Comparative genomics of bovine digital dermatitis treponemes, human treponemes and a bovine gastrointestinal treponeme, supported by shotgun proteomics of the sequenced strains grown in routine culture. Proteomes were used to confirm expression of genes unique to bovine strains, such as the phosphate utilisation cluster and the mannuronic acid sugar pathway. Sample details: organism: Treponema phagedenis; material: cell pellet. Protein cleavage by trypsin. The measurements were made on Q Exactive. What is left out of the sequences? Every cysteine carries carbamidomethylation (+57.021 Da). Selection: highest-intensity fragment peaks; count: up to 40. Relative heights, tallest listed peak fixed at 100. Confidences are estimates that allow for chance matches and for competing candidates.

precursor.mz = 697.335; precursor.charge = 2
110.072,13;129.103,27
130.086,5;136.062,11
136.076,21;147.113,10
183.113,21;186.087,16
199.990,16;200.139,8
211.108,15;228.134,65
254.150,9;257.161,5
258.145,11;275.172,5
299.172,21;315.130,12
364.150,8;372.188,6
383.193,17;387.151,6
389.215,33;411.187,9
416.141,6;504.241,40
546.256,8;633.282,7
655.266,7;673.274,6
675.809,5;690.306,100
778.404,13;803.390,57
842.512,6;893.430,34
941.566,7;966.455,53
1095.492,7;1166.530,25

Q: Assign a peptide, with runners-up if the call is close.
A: LNAEYIGEDNQK [near certain]

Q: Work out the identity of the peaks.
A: y(1) at 147.113 | y(2) at 275.172 | y(3) at 389.215 | y(4) at 504.241 | y(5) at 633.282 | y(6) at 690.306 | y(7) at 803.390 | y(8) at 966.455 | y(9) at 1095.492 | y(10) at 1166.530 | b(2) at 228.134 | b(3) at 299.172 | y(1)-H2O at 129.103 | y(1)-NH3 at 130.086 | y(2)-H2O at 257.161 | y(2)-NH3 at 258.145 | y(3)-NH3 at 372.188 | y(6)-NH3 at 673.274 | b(2)-NH3 at 211.108 | b(4)-NH3 at 411.187 | a(2) at 200.139 | int NA at 186.087 | int NAE at 315.130 | int AEY at 364.150 | int GEDN at 416.141 | imm. Y at 136.076

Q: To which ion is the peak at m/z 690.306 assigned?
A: Peak at m/z 690.306, assigned y(6): the last 6 residues (GEDNQK), charge 1+.

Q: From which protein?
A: Threonine--tRNA ligase (thrS, A0A0B7GZ01, Treponema phagedenis), residues 437 to 448 (shared; other genes: 1).